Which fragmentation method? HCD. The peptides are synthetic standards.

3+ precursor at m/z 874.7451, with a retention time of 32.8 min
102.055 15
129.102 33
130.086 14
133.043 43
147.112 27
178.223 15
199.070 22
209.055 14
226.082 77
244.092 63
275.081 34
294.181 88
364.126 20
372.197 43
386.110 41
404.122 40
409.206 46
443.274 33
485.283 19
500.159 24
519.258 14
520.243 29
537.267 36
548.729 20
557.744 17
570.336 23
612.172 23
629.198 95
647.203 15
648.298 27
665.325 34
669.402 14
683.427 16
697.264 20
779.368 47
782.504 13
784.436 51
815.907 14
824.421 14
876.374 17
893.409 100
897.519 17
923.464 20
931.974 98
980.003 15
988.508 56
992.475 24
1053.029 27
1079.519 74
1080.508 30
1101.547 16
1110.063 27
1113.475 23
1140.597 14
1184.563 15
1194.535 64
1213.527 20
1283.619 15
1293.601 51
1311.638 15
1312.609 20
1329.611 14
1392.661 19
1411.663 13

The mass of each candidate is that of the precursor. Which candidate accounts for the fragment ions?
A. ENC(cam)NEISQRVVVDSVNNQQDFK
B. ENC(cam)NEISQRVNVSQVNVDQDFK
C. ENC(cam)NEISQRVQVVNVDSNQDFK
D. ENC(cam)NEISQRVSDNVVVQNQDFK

Option A: ENC(cam)NEISQRVVVDSVNNQQDFK.

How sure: 99%
Identified fragments:
- 893.409: y7
- 931.974: y16++
- 629.198: b5-H2O
- 294.181: y2
- 226.082: b2-H2O
- 1079.519: y9
- 1194.535: y10
- 244.092: b2
- 988.508: y17++
- 1293.601: y11
- 779.368: y6
- 409.206: y3
- 133.043: imm(C(cam))
- 372.197: int. SQR
- 386.110: b3-H2O
- 404.122: b3
- 537.267: y4
- 275.081: int. NC(cam)
- 665.325: y5
- 129.102: y1-H2O
- 520.243: y4-NH3
- 1053.029: y18++
- 147.112: y1
- 648.298: y5-NH3
- 1110.063: y19++
- 500.159: b4-H2O
- 992.475: y8
- 1113.475: b9-H2O
- 1213.527: b10-NH3
- 923.464: y16-NH3++
- 1312.609: b11-NH3
- 1392.661: y12
- 485.283: int. ISQR
- 876.374: y7-NH3
- 1101.547: y19-NH3++
- 102.055: a1
- 980.003: y17-NH3++
- 647.203: b5
- 519.258: y4-H2O
- 130.086: y1-NH3
- 824.421: y14++
- 1329.611: b11
- 815.907: y14-NH3++
- 1411.663: b12-NH3